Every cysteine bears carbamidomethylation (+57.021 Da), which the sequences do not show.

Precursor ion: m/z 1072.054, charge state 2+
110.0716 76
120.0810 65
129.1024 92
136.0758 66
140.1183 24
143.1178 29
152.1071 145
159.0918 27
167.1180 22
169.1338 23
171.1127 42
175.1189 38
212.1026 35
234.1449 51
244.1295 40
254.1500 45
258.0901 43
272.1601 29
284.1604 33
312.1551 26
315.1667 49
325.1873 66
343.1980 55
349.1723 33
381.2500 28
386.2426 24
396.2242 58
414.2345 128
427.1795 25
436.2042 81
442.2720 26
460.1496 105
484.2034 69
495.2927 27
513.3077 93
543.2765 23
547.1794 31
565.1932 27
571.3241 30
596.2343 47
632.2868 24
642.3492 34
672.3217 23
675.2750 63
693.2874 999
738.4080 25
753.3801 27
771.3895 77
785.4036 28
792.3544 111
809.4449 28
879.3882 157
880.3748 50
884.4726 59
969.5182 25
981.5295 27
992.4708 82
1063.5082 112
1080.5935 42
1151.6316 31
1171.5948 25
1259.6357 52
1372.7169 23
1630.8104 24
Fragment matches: y2 234.1449, y3 349.1723, y4 436.2042, y5 596.2343, y6 693.2874, y7 792.3544, y8 879.3882, y9 992.4708, y10 1063.5082, y11 1259.6357, y12 1372.7169, y14 1630.8104, b2 171.1127, b3 272.1601, b4 343.1980, b5 414.2345, b6 513.3077, b7 642.3492, b8 771.3895, b9 884.4726, b10 1080.5935, b11 1151.6316, y1-H2O 129.1024, y6-H2O 675.2750, b3-H2O 254.1500, b4-H2O 325.1873, b5-H2O 396.2242, b6-H2O 495.2927, b8-H2O 753.3801, a2 143.1178, a5 386.2426, int(TAA) 244.1295, int(PC) 258.0901, int(SVP) 284.1604, int(LK[+68.0262]A) 381.2500, int(PCSD) 460.1496, int(PCSDS) 547.1794
Proposed sequence: AVTAAVEELK[+68.0262]ALSVPCSDSK [near certain]
Mods: crotonylation on K10 | Share of listed intensity explained: 75% | Bonds covered: 17 of 19 | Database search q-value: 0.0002 | From protein: Chaperonin GroEL (groEL, P0A6F7) | Protein positions: 123-142

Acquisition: The sample was obtained from Escherichia coli. Recorded for this sample: material: whole-cell protein; genotype: wild type; extract: crotonyl-lysine peptide enrichment. Peptides were generated by digestion with trypsin. Instrument used: Q Exactive. Fragmentation used: HCD.